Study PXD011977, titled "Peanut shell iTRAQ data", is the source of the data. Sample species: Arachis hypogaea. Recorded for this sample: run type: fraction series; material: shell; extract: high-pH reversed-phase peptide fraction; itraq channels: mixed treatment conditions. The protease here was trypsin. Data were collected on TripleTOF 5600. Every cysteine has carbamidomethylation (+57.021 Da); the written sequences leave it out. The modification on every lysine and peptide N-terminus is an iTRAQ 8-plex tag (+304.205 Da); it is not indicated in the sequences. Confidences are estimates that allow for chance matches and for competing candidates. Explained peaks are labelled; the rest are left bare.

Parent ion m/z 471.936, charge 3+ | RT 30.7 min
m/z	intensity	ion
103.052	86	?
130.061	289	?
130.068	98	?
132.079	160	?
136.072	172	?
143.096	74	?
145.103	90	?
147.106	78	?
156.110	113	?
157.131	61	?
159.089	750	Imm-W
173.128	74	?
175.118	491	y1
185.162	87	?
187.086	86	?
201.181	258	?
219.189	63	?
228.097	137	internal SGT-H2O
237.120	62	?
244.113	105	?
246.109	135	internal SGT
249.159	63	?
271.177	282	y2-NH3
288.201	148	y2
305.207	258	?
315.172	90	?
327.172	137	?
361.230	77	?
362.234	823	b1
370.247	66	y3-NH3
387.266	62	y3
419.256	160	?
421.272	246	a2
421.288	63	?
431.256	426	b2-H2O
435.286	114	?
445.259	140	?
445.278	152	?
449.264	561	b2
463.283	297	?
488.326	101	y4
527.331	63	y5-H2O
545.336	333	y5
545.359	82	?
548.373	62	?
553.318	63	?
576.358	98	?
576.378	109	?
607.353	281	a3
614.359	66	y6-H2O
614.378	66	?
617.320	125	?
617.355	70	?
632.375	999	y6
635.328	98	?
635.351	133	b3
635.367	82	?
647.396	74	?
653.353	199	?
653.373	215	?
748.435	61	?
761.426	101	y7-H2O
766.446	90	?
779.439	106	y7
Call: GSWFSGTVIR
Confidence: very strong, 99%
Backbone bonds with an ion: 9 of 9; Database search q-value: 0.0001; Order not shown by the fragments: none